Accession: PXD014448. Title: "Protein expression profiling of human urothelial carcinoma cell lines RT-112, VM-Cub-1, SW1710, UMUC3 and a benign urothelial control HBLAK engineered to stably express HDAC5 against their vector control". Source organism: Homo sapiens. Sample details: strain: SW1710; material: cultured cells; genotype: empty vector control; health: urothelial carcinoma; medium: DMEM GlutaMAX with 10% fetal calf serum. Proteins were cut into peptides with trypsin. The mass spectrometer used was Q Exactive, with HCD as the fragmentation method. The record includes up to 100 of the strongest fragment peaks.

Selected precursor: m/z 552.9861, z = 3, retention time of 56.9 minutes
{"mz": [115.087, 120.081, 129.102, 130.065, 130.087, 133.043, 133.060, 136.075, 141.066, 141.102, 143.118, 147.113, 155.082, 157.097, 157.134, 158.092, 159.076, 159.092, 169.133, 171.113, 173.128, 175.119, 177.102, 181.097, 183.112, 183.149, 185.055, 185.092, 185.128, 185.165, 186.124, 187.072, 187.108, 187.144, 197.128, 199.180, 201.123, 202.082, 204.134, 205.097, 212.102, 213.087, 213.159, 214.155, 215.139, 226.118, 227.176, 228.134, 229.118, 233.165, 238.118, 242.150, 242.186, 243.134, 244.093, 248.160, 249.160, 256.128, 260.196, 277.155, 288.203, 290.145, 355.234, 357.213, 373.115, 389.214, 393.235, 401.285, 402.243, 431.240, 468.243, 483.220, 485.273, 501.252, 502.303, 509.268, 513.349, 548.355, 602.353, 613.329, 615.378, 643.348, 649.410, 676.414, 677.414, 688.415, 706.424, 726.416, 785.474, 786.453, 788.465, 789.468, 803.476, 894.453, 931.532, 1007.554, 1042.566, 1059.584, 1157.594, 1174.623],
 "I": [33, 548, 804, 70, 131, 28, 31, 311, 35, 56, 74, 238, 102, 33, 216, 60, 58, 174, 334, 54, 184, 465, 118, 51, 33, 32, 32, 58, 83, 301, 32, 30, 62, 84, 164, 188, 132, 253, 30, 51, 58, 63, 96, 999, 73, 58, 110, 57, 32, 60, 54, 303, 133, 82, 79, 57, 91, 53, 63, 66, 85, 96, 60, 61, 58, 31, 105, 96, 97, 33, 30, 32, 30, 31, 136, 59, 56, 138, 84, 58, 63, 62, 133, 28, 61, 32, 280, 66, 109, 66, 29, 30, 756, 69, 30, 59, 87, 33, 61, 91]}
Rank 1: (+57.02)-ALLKDQQPGTFLLR - 75%
Precursor neutral mass: 1655.936 Da
Assigned peaks: 120.081 is Imm-F | 141.066 is int GT-H2O | 155.082 is int PG | 158.092 is y1-NH3 | 159.076 is int GT | 175.119 is y1 | 199.180 is int LL-CO | 214.155 is a2 | 226.118 is int QP | 227.176 is int LL | 233.165 is b4-H2O²⁺ | 238.118 is int PGT-H2O | 242.150 is b2 | 242.186 is int LK | 244.093 is int DQ | 256.128 is int PGT | 288.203 is y2 | 355.234 is b3 | 357.213 is int LKD | 393.235 is y7-H2O²⁺ | 401.285 is y3 | 402.243 is y7²⁺ | 485.273 is int LKDQ | 548.355 is y4 | 643.348 is y11-NH3²⁺ | 688.415 is y6-H2O | 706.424 is y6 | 726.416 is b6 | 785.474 is y7-H2O | 786.453 is y7-NH3 | 803.476 is y7 | 931.532 is y8 | 1042.566 is y9-NH3 | 1059.584 is y9 | 1157.594 is y10-NH3 | 1174.623 is y10